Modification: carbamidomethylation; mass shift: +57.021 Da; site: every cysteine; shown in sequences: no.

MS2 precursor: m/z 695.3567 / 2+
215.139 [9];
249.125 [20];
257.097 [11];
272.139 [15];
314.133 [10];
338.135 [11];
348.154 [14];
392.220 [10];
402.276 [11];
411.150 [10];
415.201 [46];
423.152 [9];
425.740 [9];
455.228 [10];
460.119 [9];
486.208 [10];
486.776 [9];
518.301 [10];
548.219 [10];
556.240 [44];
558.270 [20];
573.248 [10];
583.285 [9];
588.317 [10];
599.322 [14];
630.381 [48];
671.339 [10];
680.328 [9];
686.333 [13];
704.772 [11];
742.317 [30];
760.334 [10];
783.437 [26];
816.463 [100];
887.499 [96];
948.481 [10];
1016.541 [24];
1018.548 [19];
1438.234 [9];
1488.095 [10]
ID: EPFEAWLDLAAK
Chance of being right: 0.90
Modifications: none
Formula: C66H96N14O19
Theoretical neutral mass: 1388.6976 Da
Mass error: +0.9 ppm
Share of listed intensity explained: 55%
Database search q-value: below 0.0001
Measured neutral mass: 1388.699 Da
Order taken from the database: E1-F3, L7-D8, L9-K12
Fragment ions: {"y4": 402.276, "y6": 630.381, "y7": 816.463, "y8": 887.499, "y9": 1016.541, "b6": 760.334, "b5-H2O": 556.240, "b6-H2O": 742.317, "internal FEA": 348.154, "internal WLD": 415.201}

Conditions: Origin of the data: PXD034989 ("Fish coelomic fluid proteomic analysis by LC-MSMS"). Proteolysis was carried out with trypsin. Spectrometer: timsTOF Pro.